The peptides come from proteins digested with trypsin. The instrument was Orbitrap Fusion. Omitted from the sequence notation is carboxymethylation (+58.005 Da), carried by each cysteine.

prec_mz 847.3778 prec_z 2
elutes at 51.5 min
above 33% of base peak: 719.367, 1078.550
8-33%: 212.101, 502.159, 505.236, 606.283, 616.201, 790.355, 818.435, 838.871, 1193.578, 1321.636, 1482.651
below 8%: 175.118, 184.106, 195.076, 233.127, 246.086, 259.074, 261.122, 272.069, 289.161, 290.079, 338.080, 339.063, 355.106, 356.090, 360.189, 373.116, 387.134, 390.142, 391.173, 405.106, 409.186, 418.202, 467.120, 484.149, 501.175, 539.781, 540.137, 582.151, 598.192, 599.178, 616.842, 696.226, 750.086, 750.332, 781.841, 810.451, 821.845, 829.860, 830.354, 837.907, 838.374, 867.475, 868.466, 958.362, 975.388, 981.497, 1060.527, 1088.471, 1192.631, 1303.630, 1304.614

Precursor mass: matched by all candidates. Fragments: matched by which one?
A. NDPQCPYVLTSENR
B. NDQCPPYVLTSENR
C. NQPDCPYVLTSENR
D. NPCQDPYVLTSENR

NPCQDPYVLTSENR, candidate D. The matched b and y ions number 14 for A, 14 for B, 14 for C and 20 for D.

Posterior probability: 0.99
Peak assignments:
y1	175.12
y2	289.16
y3	418.20
y4	505.24
y5	606.28
y6	719.37
y7	818.44
y8	981.50
y9	1078.55
y9 2+	539.78
y10	1193.58
y11	1321.64
y12	1482.65
y13 2+	790.36
b2	212.10
b3	373.12
b4	501.18
b5	616.20
b8	975.39
b9	1088.47
y11-H2O	1303.63
y11-NH3	1304.61
y13-NH3 2+	781.84
b2-NH3	195.08
b3-H2O	355.11
b3-NH3	356.09
b4-NH3	484.15
b5-H2O	598.19
b5-NH3	599.18
b6-NH3	696.23
b8-NH3	958.36
a2	184.11
precursor-H2O 2+	838.37
precursor-NH3 2+	838.87
int PY-CO	233.13
int PC	259.07
int PY	261.12
int CQ	290.08
int PYV	360.19
int PCQ	387.13
int CQD	405.11
int PCQD	502.16